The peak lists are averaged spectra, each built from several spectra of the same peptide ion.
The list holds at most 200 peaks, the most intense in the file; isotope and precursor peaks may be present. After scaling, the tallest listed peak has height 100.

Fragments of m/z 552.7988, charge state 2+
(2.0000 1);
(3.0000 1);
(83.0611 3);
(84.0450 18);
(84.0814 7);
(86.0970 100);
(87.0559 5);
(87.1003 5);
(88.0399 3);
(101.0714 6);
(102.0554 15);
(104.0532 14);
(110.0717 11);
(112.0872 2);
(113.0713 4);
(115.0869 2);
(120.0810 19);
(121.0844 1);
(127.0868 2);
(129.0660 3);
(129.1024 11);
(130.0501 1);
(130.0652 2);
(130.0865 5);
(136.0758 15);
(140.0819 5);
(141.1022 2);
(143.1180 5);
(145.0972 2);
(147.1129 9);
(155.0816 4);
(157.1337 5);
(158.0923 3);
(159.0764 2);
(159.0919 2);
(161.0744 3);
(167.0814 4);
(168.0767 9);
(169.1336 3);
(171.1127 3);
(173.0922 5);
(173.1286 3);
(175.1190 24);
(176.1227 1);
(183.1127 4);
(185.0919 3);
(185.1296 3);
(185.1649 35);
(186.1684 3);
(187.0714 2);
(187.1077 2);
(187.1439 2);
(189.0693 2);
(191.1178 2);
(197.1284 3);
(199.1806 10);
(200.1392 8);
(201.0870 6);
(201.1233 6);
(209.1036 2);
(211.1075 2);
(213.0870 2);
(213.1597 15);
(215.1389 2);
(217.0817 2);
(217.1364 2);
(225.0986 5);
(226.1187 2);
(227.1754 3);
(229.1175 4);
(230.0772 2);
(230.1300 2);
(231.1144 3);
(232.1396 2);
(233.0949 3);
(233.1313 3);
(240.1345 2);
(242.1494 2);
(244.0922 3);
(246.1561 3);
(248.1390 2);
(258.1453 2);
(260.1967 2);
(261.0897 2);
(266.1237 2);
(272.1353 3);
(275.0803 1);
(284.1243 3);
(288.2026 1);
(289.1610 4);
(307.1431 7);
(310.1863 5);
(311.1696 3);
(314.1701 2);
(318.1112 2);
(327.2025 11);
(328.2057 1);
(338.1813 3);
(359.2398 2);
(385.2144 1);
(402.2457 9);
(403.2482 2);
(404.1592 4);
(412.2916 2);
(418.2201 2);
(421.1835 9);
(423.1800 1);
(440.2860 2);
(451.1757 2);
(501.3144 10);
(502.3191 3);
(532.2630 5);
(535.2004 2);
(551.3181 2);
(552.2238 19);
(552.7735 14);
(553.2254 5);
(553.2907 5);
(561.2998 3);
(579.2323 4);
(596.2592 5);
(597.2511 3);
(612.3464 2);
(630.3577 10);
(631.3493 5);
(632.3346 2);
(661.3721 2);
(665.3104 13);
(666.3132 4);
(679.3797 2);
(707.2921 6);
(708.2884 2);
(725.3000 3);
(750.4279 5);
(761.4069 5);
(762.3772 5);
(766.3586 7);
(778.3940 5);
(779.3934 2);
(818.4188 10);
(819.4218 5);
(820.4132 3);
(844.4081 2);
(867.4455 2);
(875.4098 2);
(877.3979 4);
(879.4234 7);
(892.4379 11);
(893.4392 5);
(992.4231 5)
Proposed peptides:
1. VLNLIMNC(cam)K, probability 0.99
Mods: carbamidomethylation on C8; Molecular formula: C47H85N13O13S2; Theoretical neutral mass: 1103.5831 Da; Share of listed intensity explained: 36%
Assigned peaks: imm. K-NH3 84.0814, imm. L/I 86.0970, imm. N 87.0559, imm. L/I+i 87.1003, imm. M 104.0532, y1-H2O 129.1024, y1-NH3 130.0865, y1 147.1129, a2 185.1649, a2+i 186.1684, b2 213.1597, y2 307.1431, b3 327.2025, b3+i 328.2057, y3-NH3 404.1592, a4 412.2916, y3 421.1835, b4 440.2860, y4-NH3 535.2004, y5 665.3104, y5+i 666.3132, y6 778.3940, y6+i 779.3934, y7-NH3 875.4098, y7 892.4379, y7+i 893.4392

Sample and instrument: The sample was prepared from Escherichia coli. Fragmentation by HCD.